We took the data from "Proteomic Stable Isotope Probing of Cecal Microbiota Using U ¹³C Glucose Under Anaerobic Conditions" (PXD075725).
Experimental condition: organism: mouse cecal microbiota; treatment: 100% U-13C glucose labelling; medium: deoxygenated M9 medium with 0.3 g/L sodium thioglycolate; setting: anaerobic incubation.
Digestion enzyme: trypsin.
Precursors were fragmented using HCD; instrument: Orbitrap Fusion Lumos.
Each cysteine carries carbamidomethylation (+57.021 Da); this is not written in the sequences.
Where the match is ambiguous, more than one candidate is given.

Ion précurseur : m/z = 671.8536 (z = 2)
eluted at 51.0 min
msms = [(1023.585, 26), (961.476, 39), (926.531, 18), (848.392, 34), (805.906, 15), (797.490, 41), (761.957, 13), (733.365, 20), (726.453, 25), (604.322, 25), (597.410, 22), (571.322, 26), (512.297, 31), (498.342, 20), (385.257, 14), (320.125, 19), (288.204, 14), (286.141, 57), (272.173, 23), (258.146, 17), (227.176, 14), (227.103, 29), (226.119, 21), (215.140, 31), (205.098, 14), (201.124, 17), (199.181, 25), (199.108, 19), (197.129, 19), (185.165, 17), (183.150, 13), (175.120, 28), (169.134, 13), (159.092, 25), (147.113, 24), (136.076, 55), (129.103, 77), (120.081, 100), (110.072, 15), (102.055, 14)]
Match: FGDPEAEVILPR
Confidence: 0.99
PTMs: none; Elemental formula: C61H95N15O19; Theoretical neutral mass: 1341.6929 Da; Explained intensity: 37%; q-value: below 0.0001; Precursor neutral mass: 1341.693 Da; Residues whose order the peaks leave open: F1-G2
Identified fragments: 175.120: y1, 272.173: y2, 385.257: y3, 498.342: y4, 597.410: y5, 726.453: y6, 797.490: y7, 926.531: y8, 1023.585: y9, 512.297: y9^2+, 205.098: b2, 320.125: b3, 102.055: immonium E, 120.081: immonium F